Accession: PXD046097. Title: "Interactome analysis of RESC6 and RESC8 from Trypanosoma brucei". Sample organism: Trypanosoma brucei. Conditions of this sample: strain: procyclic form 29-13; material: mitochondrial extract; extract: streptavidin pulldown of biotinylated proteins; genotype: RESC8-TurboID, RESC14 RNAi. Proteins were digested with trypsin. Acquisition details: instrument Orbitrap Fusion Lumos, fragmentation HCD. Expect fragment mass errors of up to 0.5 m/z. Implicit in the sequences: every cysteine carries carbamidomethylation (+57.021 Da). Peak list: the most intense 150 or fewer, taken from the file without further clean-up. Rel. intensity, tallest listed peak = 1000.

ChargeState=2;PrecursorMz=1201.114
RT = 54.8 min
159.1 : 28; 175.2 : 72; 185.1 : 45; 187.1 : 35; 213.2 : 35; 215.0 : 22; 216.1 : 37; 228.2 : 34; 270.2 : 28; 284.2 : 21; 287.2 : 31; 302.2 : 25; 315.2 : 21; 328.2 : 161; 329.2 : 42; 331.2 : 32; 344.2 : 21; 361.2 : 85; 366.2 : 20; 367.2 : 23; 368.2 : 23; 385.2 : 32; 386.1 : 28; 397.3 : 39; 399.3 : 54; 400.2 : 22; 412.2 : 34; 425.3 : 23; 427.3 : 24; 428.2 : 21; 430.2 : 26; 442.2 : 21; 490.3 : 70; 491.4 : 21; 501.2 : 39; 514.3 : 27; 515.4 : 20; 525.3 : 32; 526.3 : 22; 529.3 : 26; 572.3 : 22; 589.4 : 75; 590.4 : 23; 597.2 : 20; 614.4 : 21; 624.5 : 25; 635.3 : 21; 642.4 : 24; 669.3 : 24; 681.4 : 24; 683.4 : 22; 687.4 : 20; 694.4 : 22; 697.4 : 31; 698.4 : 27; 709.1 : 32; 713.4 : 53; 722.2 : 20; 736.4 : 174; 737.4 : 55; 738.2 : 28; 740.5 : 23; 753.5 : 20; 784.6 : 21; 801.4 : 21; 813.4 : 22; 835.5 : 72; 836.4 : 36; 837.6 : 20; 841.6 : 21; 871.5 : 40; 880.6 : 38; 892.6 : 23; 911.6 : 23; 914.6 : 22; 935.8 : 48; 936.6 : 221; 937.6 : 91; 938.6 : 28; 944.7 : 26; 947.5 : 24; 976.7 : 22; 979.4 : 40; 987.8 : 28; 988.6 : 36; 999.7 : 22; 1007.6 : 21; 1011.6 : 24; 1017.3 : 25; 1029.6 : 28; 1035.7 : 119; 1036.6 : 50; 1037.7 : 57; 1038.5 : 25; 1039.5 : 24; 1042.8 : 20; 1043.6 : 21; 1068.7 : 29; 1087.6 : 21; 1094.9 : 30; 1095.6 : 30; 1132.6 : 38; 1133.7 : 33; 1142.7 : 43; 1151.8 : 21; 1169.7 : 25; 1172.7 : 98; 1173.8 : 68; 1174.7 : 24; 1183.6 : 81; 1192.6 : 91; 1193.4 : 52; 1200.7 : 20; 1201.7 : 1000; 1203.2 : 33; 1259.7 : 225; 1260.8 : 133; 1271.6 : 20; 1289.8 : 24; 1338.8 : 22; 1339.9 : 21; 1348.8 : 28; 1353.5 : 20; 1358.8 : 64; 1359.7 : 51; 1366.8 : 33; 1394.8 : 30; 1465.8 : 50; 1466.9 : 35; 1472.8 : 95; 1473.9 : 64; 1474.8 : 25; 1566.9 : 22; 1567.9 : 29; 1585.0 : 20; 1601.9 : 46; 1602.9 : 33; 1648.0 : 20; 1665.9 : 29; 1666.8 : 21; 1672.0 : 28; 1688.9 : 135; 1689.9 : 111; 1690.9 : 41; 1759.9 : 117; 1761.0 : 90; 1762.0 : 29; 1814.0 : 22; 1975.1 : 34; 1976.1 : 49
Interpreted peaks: 175.2 [y1 +R] | 361.2 [y3 +GE] | 490.3 [y4 +E] | 589.4 [y5 +V] | 736.4 [y6 +F] | 835.5 [y7 +V] | 936.6 [y8 +T] | 1035.7 [y9 +V] | 1172.7 [y10 +H] | 1259.7 [y11 +S] | 1358.8 [y12 +V] | 1472.8 [y13 +N] | 1601.9 [y14 +E] | 1688.9 [y15 +S] | 1759.9 [y16 +A] | 880.6 [y16²⁺] | 944.7 [y17²⁺ +Q] | 1975.1 [y18 +S] | 1037.7 [y19²⁺ +V] | 1151.8 [y21²⁺ +LD] | 213.2 [b2 +VL] | 328.2 [b3 +D] | 427.3 [b4 +V] | 514.3 [b5 +S] | 642.4 [b6 +Q] | 713.4 [b7 +A] | 1043.6 [b10 +SEN] | 1366.8 [b13 +VSH] | 1465.8 [b14 +V] | 1566.9 [b15 +T] | 1665.9 [b16 +V] | 287.2 [y2-NH3] | 344.2 [y3-NH3] | 572.3 [y5-NH3] | 624.5 [b6-H2O] | 911.6 [b9-H2O] | 1348.8 [b13-H2O] | 1648.0 [b16-H2O] | 185.1 [a2] | 399.3 [a4] | 614.4 [a6] | 1192.6 [precursor-H2O²⁺] | 491.4 [y4 iso1] | 590.4 [y5 iso1] | 737.4 [y6 iso1] | 836.4 [y7 iso1] | 937.6 [y8 iso1] | 1036.6 [y9 iso1] | 1173.8 [y10 iso1] | 1260.8 [y11 iso1] | 1359.7 [y12 iso1] | 1466.9 [b14 iso1] | 1473.9 [y13 iso1] | 1602.9 [y14 iso1] | 1666.8 [b16 iso1] | 1689.9 [y15 iso1] | 1761.0 [y16 iso1] | 1976.1 [y18 iso1]
Suggested sequence: VLDVSQASENVSHVTVFVEGER (secure, 99%)
PTMs: none
Elemental formula: C103H165N29O37
Explained intensity: 51%
Backbone bonds with an ion: 20 of 21
From protein: RNA editing complex protein MP63 (Tb10.6k15.2310, Q38AE3)
Residues: 499-520
Protein's organism: Trypanosoma brucei
Measured neutral mass: 2400.213 Da
Order taken from the database: G20-E21